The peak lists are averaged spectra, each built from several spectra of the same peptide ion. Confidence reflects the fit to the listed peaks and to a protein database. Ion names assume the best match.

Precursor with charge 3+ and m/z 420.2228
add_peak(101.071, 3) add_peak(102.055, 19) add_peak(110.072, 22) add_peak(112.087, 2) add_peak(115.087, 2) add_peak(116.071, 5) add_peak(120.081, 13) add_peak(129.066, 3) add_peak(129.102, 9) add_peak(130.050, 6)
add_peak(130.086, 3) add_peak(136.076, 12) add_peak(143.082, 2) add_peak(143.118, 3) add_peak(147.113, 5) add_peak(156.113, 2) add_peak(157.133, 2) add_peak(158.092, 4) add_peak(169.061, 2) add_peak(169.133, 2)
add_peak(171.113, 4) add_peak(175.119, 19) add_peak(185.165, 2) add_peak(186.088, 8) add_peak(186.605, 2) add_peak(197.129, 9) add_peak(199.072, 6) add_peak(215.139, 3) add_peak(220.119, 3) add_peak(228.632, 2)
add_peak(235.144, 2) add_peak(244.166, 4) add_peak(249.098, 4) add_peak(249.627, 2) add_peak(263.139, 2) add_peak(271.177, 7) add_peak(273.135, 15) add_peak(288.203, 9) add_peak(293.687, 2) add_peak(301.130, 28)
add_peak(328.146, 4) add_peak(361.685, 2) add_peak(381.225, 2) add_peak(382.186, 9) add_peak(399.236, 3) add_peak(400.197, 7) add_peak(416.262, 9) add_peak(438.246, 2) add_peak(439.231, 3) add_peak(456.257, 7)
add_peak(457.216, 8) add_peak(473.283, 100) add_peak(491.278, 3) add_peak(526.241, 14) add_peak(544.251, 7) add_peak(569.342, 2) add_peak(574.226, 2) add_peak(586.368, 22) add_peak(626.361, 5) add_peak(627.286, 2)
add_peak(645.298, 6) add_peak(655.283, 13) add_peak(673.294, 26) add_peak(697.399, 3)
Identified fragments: 175.119: y1 +R | 288.203: y2 +L | 416.262: y3 +Q | 473.283: y4 +G | 586.368: y5 +I | 293.687: y5^2 | 301.130: b2 +HY | 400.197: b3 +V | 457.216: b4 +G | 544.251: b5 +S | 673.294: b6 +E | 158.092: y1-NH3 | 271.177: y2-NH3 | 399.236: y3-NH3 | 456.257: y4-NH3 | 228.632: y4-NH3^2 | 569.342: y5-NH3 | 697.399: y6-H2O | 382.186: b3-H2O | 526.241: b5-H2O | 655.283: b6-H2O | 328.146: b6-H2O^2 | 273.135: a2 | 645.298: a6 | 143.118: int. IG-CO | 171.113: int. IG | 186.088: int. GQ | 235.144: int. YV-CO | 263.139: int. YV | 101.071: imm(Q) | 102.055: imm(E) | 110.072: imm(H) | 112.087: imm(R-NH3) | 136.076: imm(Y)
Rank 1: HYVGSEIGQLR, secure
Mods: none
Elemental formula: C55H87N17O17
Theoretical neutral mass: 1257.6466 Da
Intensity explained: 78%
Residues whose order the peaks leave open: H1-Y2

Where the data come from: The sample originates from Escherichia coli. Fragmentation: HCD.